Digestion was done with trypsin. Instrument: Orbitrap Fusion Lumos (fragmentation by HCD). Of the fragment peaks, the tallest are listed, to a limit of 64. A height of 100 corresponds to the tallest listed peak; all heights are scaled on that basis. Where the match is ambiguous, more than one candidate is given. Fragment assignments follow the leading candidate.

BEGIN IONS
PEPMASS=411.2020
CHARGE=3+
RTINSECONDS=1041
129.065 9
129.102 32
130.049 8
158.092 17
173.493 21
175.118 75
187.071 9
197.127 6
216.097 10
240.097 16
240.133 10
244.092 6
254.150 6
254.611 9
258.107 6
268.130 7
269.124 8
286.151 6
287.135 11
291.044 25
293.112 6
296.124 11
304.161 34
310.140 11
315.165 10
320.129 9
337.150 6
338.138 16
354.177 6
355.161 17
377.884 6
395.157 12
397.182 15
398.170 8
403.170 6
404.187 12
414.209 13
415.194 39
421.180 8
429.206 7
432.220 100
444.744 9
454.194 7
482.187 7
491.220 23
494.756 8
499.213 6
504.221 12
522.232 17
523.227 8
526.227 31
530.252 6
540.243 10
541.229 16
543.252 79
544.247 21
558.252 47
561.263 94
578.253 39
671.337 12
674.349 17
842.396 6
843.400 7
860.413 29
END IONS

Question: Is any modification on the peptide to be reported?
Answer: No, none.

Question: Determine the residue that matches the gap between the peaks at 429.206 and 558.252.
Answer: A residue mass of 129.043, that of glutamate (E), matches the observed gap of 129.046.

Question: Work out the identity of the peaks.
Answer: 175.12: y1, 304.16: y2, 432.22: y3, 561.26: y4, 674.35: y5, 860.41: y7, 494.76: y8++, 244.09: b2, 429.21: b4, 558.25: b5, 671.34: b6, 158.09: y1-NH3, 286.15: y2-H2O, 287.14: y2-NH3, 414.21: y3-H2O, 415.19: y3-NH3, 543.25: y4-H2O, 842.40: y7-H2O, 354.18: b3-H2O, 355.16: b3-NH3, 540.24: b5-H2O, 541.23: b5-NH3, 216.10: a2, 187.07: int(GE), 240.10: int(EQ-H2O), 258.11: int(EQ), 315.17: int(EKG)

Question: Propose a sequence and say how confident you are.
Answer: NEKGEIEQER (confident, 99%)

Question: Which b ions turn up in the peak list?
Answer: b2, b4, b5 and b6.

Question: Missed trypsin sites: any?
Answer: The number of missed sites is 1: after K3.

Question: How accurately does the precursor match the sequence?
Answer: Since the calculated m/z is 411.2020, the error works out to +0.1 ppm.